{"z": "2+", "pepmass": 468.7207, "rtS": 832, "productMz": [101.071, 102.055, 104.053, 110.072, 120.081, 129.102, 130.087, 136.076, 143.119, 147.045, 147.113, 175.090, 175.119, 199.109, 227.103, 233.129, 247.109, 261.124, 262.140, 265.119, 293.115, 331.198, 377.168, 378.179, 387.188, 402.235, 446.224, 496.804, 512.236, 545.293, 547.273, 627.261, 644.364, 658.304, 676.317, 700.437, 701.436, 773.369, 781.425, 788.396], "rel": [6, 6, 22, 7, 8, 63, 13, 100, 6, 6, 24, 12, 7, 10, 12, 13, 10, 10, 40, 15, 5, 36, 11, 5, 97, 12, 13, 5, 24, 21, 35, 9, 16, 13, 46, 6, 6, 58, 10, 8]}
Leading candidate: YPEGIDDK
Reliability: 0.99
Elemental formula: C41H61N9O16; Theoretical neutral mass: 935.4236 Da; Error: +3.4 ppm; Cleavages seen: 6 of 7; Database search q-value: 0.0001
Matched peaks:
Imm-E 102.055
y1-H2O 129.102
y1-NH3 130.087
Imm-Y 136.076
y1 147.113
internal-PE-CO 199.109
internal-PE 227.103
a2 233.129
b2 261.124
y2 262.140
y3 377.168
y7-H2O++ 378.179
y7++ 387.188
internal-PEGID 512.236
y5 547.273
internal-PEGIDD 627.261
y6-H2O 658.304
y6 676.317
y7 773.369

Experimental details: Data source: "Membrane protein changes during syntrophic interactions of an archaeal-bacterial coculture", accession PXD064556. Species in the dataset: Nitratidesulfovibrio vulgaris str. Hildenborough and Methanococcus maripaludis S2. Experimental condition: treatment: monoculture; material: whole cells; medium: CCMA medium, anaerobic, 37 °C; time: stationary phase. enzyme=trypsin. Instrument: Orbitrap Exploris 480 (fragmentation by HCD).